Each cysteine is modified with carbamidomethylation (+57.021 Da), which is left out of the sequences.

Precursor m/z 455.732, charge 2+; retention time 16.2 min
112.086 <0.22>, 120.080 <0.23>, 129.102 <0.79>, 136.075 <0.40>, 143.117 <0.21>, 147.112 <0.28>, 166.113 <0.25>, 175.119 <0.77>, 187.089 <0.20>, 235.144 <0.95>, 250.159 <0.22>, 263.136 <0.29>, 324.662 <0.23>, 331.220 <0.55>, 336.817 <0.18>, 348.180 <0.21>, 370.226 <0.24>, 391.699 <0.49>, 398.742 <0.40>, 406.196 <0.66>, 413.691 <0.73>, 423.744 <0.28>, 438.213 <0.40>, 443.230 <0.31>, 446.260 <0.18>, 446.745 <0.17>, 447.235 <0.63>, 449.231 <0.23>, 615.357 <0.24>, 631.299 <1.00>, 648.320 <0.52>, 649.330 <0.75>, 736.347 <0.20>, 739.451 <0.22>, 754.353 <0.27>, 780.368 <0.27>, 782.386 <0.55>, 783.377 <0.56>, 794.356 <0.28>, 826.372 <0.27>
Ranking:
1) VYGMERR (90%)
Observed mass: 909.449 Da
Fragment ions:
Imm-R-NH3	112.086
Imm-Y	136.075
y1	175.119
a2	235.144
b2	263.136
y5²⁺	324.662
y2	331.220
y6²⁺	406.196
y3-NH3	443.230
y5-NH3	631.299
y5	648.320
b6	736.347
y6-NH3	794.356

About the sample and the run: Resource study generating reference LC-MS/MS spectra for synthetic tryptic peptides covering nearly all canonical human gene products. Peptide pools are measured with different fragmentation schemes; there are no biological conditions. Sample conditions: run type: standard. The method of fragmentation was HCD. No biological sample was used; the peptides were synthesised.